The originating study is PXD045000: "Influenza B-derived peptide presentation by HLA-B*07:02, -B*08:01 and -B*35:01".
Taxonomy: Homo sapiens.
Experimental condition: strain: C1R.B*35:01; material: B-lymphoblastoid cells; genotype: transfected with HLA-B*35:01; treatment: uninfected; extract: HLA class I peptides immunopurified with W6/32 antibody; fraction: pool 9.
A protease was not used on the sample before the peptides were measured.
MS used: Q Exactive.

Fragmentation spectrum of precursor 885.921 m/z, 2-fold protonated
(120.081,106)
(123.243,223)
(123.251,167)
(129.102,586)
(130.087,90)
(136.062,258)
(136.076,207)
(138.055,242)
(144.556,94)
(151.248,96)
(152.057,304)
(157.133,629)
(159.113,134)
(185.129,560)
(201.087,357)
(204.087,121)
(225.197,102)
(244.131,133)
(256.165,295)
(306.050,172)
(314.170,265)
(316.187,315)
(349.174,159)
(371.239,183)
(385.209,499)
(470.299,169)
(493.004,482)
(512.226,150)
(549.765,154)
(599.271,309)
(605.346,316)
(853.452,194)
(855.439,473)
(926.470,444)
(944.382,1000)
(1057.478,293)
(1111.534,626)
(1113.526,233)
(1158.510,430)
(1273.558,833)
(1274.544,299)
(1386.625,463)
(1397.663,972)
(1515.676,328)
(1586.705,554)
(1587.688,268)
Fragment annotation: {"y3": 349.174, "y4": 512.226, "y5": 599.271, "y8": 944.382, "y9": 1057.478, "y10": 1158.510, "y11": 1273.558, "y12": 1386.625, "y13": 1515.676, "y14": 1586.705, "b2": 185.129, "b3": 256.165, "b4": 385.209, "a2": 157.133, "AE internal": 201.087, "KD internal": 244.131, "IAE internal": 314.170, "immonium Y": 136.076}
Proposed peptide: AIAELDTLSEESYKDS
Confidence: almost certain
Theoretical neutral mass: 1769.8207 Da; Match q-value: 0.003